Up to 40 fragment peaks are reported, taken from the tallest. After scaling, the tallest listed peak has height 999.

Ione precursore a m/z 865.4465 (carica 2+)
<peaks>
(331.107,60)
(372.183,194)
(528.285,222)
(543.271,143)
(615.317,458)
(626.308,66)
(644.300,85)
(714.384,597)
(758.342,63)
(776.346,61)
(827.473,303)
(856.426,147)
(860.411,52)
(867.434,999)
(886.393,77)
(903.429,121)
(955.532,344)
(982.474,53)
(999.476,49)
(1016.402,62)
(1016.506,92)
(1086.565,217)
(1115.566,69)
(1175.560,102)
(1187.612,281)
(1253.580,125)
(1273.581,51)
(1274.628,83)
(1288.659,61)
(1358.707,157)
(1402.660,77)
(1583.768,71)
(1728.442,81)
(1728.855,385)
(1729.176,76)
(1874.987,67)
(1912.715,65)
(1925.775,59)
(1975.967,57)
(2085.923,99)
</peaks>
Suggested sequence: IVDNTTMQLVSRPQQ (0.99)
PTMs: none; Molecular formula: C72H124N22O25S; Theoretical neutral mass: 1728.8829 Da; Bonds covered: 9 of 14; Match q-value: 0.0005; Residues the ladder does not order: I1-N4, P13-Q15
Ion assignments:
ion	m/z
y3	372.18
y4	528.29
b5	543.27
y5	615.32
b6-H2O	626.31
y6	714.38
b7-NH3	758.34
y7	827.47
precursor-H2O²⁺	856.43
b8-NH3	886.39
b8	903.43
y8	955.53
b9-NH3	999.48
b9	1016.51
y9	1086.57
b10	1115.57
y10	1187.61
y11	1288.66
b12	1358.71

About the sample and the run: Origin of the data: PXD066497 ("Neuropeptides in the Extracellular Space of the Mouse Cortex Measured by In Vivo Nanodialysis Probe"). In terms of species, the sample is from Mus musculus. The analysis was done without digesting the sample with a protease. Recorded on timsTOF Pro.